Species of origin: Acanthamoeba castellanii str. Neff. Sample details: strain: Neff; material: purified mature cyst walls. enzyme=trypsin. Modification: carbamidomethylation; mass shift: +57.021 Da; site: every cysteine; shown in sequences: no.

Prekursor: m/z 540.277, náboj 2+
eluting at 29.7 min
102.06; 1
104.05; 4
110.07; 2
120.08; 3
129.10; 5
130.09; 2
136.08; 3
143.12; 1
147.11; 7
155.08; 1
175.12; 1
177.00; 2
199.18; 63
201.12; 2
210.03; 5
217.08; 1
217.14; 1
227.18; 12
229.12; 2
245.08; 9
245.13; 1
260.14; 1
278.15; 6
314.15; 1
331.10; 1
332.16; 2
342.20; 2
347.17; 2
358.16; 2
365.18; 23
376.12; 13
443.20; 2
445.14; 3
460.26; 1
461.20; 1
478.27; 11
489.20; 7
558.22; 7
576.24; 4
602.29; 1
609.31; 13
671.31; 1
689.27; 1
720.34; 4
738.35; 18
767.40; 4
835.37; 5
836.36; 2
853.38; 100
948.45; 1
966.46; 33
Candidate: LLDEMLSMK - 99%
Modified residues: none
Share of listed intensity explained: 90%
Protein match: Hemerythrin hhe cation binding subfamily protein (ACA1_272250, L8HFD2)
Protein's organism: Acanthamoeba castellanii
Order not shown by the fragments: none
Fragment assignments:
102.06  imm E
104.05  imm M
129.10  y1-H2O
130.09  y1-NH3
147.11  y1
199.18  a2
201.12  internal-LS
217.08  internal-DE-CO
217.14  internal-ML-CO
227.18  b2
229.12  internal-LD
245.08  internal-DE
245.13  internal-ML
260.14  y2-H2O
278.15  y2
314.15  internal-MLS-H2O
332.16  internal-MLS
342.20  b3
347.17  y3-H2O
358.16  internal-LDE
365.18  y3
376.12  internal-DEM
460.26  y4-H2O
461.20  internal-EMLS
478.27  y4
489.20  internal-LDEM
602.29  b5
609.31  y5
720.34  y6-H2O
738.35  y6
835.37  y7-H2O
836.36  y7-NH3
853.38  y7
948.45  y8-H2O
966.46  y8